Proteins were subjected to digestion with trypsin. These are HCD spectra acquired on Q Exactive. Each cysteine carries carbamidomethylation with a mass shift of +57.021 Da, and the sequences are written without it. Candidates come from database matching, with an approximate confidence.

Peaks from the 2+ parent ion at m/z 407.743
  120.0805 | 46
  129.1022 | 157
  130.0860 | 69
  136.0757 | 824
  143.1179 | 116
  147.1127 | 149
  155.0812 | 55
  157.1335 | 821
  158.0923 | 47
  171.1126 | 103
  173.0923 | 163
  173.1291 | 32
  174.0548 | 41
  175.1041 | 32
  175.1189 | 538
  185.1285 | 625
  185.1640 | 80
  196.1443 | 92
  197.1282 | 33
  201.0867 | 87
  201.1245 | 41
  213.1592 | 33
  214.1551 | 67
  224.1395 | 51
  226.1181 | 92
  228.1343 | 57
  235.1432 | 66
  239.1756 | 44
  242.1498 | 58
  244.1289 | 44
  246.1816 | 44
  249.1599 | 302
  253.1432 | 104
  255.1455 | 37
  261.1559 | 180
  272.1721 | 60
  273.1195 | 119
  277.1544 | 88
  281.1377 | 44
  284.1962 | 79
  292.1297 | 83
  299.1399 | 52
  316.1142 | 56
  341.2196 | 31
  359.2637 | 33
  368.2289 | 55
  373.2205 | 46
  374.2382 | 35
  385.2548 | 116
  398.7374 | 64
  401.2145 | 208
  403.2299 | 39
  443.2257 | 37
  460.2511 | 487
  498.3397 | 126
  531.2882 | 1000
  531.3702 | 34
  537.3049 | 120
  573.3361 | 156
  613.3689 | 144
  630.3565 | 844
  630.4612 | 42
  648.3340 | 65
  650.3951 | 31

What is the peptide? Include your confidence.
{"AVLASTPR": "fairly confident, 90%", "LAGSLTPR": "doubtful, 10%"}

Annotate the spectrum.
143.1179 -> a2; 158.0923 -> y1-NH3; 171.1126 -> b2; 175.1189 -> y1; 255.1455 -> y2-NH3; 272.1721 -> y2; 284.1962 -> b3; 373.2205 -> y3; 398.7374 -> parent-H2O(2+); 443.2257 -> y4-NH3; 460.2511 -> y4; 531.2882 -> y5

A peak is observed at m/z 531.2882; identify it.
The m/z 531.2882 peak is y5, meaning the last 5 residues (ASTPR), charge 1+.